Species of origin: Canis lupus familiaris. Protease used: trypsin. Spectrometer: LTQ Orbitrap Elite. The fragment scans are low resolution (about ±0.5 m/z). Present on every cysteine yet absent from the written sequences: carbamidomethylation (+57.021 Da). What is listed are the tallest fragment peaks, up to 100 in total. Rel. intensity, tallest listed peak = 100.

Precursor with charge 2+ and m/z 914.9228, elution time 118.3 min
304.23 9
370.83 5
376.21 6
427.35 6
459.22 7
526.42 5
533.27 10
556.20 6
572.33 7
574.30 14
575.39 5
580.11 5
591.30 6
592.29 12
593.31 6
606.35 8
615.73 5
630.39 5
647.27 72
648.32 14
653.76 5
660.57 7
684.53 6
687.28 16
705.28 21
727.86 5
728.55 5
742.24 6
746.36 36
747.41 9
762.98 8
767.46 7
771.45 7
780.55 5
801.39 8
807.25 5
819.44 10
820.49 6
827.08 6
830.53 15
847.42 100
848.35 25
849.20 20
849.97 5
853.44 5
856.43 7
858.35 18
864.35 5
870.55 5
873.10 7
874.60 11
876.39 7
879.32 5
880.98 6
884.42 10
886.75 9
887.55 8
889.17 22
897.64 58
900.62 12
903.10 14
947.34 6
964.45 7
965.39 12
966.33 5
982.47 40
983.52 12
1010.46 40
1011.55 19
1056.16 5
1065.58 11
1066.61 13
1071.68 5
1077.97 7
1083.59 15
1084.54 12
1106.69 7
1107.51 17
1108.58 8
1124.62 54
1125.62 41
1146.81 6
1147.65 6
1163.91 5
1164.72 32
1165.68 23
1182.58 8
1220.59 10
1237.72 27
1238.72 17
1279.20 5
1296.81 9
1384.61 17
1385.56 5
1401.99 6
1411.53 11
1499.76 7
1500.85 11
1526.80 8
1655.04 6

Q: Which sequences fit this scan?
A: {"DTIDFLNYTVNNDER": "confident, 99%"}

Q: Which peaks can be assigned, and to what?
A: y2 +ER = 304.23, y4 +ND = 533.27, y5 +N = 647.27, y6 +V = 746.36, y7 +T = 847.42, y8 +Y = 1010.46, y9 +N = 1124.62, y10 +L = 1237.72, y11 +F = 1384.61, y12 +D = 1499.76, b5 = 592.29, b6 +L = 705.28, b7 +N = 819.44, b8 +Y = 982.47, b9 +T = 1083.59, b10 +V = 1182.58, y9-NH3 = 1107.51, y10-NH3 = 1220.59, b4-H2O = 427.35, b5-H2O = 574.30, b6-H2O = 687.28, b7-H2O = 801.39, b8-H2O = 964.45, b8-NH3 = 965.39, b9-H2O = 1065.58, b5-H2O iso1 = 575.39, b5 iso1 = 593.31, y5 iso1 = 648.32, y6 iso1 = 747.41, b7 iso1 = 820.49, y7 iso1 = 848.35, b8-NH3 iso1 = 966.33, b8 iso1 = 983.52, y8 iso1 = 1011.55, b9 iso1 = 1084.54, y9-NH3 iso1 = 1108.58, y9 iso1 = 1125.62, y10 iso1 = 1238.72, y11 iso1 = 1385.56

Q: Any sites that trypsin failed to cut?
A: No missed sites.

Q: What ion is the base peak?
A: m/z 847.42 is y7: the last 7 residues (TVNNDER), charge 1+.